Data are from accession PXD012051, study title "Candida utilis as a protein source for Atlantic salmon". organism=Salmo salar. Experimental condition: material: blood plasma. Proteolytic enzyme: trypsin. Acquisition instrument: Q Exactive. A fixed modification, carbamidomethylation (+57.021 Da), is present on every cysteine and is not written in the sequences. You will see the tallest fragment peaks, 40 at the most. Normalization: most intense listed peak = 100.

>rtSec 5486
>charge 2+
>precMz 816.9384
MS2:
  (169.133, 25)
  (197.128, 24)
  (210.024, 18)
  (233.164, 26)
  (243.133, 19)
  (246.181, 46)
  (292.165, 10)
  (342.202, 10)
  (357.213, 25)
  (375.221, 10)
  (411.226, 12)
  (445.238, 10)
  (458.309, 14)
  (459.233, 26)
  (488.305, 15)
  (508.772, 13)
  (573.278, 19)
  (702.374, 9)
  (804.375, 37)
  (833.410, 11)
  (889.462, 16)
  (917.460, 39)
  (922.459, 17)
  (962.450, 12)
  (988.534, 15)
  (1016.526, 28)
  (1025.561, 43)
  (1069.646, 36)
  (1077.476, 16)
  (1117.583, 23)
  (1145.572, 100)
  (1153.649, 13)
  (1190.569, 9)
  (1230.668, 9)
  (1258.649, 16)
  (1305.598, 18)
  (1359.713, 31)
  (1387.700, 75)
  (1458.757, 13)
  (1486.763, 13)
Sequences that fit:
* SRYPWNIVEIEVK	99%
Formula: C76H117N19O21
Calculated monoisotopic mass: 1631.8671 Da
Cleavages seen: 7 of 12
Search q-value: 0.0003
Protein: Complement factor H (LOC106595673, A0ABM3CBC1)
Protein positions: 793-805
Neutral mass: 1631.862 Da
Fragment assignments:
y2: 246.181
y3: 375.221
y4: 488.305
b6: 804.375
b7: 917.460
b7++: 459.233
b8: 1016.526
b8++: 508.772
b9: 1145.572
b10: 1258.649
b11: 1387.700
b12: 1486.763
y3-H2O: 357.213
a7: 889.462
a8: 988.534
int. EI: 243.133
int. IVE: 342.202